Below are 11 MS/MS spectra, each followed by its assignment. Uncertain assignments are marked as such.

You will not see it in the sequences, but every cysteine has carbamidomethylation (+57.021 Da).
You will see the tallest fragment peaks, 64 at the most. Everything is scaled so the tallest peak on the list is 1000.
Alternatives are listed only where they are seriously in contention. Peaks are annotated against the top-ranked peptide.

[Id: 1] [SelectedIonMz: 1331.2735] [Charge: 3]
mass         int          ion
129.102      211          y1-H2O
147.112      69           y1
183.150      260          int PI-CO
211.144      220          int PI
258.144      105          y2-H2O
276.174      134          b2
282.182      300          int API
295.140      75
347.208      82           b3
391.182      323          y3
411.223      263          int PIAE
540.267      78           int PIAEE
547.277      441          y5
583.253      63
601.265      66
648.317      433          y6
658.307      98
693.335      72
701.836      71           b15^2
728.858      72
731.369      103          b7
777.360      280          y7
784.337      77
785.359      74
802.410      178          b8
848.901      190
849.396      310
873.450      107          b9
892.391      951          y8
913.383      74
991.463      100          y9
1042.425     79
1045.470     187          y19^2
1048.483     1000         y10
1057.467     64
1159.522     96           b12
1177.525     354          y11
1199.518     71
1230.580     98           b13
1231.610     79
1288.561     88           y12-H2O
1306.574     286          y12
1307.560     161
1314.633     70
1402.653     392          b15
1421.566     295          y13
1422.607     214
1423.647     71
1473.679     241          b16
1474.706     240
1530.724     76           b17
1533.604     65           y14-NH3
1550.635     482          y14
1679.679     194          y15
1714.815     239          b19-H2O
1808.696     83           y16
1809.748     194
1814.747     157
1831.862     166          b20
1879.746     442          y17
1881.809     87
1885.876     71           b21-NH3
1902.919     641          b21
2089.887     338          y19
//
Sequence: FKAPESAAAGNDATAAGTTVAPIAEEEDEEGVDETGVDEK
Chance of being right: 99%
Modifications: none
Explained intensity: 80%
Neutral mass: 3990.799 Da

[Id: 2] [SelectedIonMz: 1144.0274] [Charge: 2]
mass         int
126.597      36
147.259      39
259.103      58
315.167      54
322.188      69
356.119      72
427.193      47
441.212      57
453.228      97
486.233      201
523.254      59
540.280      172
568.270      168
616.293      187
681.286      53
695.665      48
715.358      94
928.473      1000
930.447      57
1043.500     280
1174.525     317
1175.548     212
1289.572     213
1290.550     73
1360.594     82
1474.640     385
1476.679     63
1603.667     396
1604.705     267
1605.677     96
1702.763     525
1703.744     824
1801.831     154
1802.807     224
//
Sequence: no peptide assigned
Neutral mass: 2286.040 Da

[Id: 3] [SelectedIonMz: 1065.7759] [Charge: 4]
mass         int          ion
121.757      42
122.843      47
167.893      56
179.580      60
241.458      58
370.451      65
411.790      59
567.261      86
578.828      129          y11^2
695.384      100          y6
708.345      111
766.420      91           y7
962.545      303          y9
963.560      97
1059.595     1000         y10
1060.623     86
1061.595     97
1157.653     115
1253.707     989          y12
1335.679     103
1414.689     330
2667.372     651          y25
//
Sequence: NLSNSFLQDEMSNLPPAYDSIHHDLPAPPPPVAPTPQPR
Chance of being right: 60%
Runners-up: something else - 40%
Neutral mass: 4259.074 Da

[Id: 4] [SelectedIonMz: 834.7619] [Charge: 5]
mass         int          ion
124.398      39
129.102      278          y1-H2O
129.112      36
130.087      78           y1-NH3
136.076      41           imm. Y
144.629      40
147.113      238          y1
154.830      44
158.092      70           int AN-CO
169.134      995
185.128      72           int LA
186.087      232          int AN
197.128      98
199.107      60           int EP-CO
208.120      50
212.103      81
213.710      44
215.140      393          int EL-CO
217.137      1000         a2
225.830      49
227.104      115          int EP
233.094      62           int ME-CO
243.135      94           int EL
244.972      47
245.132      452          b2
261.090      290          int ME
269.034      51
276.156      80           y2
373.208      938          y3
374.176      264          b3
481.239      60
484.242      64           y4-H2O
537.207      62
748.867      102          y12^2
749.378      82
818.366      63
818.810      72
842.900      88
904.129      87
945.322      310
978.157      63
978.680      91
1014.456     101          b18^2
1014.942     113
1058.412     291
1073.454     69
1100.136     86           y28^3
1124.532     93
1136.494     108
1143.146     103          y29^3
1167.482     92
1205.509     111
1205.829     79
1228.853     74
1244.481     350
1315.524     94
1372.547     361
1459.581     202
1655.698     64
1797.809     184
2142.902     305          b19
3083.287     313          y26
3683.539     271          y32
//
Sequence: LMELANAESQHADMDQDKDDDDADYYRQEVGVEPEK
Chance of being right: 90%
Modifications: none
Explained intensity: 56%
Neutral mass: 4168.773 Da

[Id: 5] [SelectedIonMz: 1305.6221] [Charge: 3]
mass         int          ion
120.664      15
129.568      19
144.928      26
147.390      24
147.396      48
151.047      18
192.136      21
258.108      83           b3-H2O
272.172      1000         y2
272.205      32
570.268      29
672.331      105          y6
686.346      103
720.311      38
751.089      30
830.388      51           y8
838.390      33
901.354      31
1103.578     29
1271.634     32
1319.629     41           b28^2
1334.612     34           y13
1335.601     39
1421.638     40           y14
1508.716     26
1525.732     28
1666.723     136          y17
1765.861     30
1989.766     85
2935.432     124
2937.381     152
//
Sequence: TSSLGEAGYLPMAPGHEPLAGLVSASSGSLCSGTPSTDPR
Chance of being right: 60%
Runners-up: something else - 40%
Neutral mass: 3913.844 Da

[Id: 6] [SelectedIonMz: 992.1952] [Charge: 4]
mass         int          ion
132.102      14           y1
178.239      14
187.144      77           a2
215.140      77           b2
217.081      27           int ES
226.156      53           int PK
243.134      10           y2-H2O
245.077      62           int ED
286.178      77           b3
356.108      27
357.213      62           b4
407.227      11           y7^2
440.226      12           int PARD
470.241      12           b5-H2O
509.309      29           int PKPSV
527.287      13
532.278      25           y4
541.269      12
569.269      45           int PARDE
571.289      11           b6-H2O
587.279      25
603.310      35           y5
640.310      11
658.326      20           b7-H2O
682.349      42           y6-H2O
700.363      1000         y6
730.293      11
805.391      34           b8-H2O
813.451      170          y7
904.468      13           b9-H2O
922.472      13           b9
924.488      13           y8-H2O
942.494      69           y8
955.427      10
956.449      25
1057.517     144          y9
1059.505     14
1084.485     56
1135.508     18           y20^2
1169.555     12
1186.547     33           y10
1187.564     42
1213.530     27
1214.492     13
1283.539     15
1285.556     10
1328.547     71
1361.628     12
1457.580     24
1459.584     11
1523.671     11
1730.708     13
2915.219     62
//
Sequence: TLAAMTSFVESDGEGAEPKPSVSEDDEEDELPARDEL
Chance of being right: 90%
Modifications: none
Explained intensity: 80%
Neutral mass: 3964.752 Da

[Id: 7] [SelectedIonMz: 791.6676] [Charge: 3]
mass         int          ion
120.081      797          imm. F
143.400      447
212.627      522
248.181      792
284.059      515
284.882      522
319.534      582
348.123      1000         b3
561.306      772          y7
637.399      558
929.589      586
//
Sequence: MSEMPEMSEMFTSFFSGGAAAK
Chance of being right: 55%
Runners-up: something else - 45%
Neutral mass: 2371.981 Da

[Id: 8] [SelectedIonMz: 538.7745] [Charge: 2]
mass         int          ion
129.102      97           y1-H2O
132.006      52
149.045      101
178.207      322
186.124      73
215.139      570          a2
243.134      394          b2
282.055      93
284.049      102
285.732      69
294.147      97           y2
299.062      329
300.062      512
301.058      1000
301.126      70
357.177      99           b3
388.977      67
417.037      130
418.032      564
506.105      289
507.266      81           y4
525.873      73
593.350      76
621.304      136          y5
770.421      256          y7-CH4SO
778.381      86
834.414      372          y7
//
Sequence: LENVNNVM[Oxidation]K
Chance of being right: 90%
Modifications: oxidation on M8
Explained intensity: 34%
Neutral mass: 1075.534 Da

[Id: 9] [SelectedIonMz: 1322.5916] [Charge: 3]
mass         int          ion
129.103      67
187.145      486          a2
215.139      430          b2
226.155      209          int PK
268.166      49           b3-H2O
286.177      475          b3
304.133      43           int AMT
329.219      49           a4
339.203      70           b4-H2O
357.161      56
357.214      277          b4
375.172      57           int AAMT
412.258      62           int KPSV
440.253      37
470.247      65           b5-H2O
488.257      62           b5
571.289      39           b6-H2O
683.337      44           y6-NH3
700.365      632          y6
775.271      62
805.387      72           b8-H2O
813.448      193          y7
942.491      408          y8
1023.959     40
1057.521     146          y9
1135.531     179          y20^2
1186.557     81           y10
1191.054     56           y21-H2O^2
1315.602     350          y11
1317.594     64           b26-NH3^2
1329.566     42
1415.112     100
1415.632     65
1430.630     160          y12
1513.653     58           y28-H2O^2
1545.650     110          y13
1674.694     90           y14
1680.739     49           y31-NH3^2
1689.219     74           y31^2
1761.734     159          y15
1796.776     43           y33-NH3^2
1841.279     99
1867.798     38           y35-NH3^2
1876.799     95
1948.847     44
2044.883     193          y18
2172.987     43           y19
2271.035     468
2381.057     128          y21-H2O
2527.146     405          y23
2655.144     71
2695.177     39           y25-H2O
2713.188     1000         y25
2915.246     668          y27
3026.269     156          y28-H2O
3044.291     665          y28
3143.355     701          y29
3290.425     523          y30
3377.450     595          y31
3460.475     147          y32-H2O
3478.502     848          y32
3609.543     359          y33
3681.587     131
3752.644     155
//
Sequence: TLAAMTSFVESDGEGAEPKPSVSEDDEEDELPARDEL
Chance of being right: 99%
Modifications: none
Explained intensity: 89%
Neutral mass: 3964.753 Da

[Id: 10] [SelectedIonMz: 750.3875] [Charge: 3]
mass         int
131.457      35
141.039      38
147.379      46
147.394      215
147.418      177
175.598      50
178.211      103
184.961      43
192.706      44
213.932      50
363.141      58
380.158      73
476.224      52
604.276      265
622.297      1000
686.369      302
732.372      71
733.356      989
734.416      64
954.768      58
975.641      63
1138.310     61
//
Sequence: unassigned
Neutral mass: 2248.141 Da

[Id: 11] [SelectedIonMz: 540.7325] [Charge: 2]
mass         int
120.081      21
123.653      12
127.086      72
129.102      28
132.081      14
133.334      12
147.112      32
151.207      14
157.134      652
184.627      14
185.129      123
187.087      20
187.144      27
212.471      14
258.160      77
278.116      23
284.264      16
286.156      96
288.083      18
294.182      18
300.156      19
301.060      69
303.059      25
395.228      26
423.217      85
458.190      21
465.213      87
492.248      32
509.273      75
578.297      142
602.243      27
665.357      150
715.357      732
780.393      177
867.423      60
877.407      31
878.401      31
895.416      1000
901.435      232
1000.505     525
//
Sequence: no reliable match
Neutral mass: 1079.450 Da

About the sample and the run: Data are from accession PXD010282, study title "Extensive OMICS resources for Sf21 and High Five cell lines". Species in the dataset: Spodoptera frugiperda and Trichoplusia ni. Proteins were subjected to digestion with trypsin. Where isotope peaks gave a fragment's charge, it was converted to its singly charged m/z.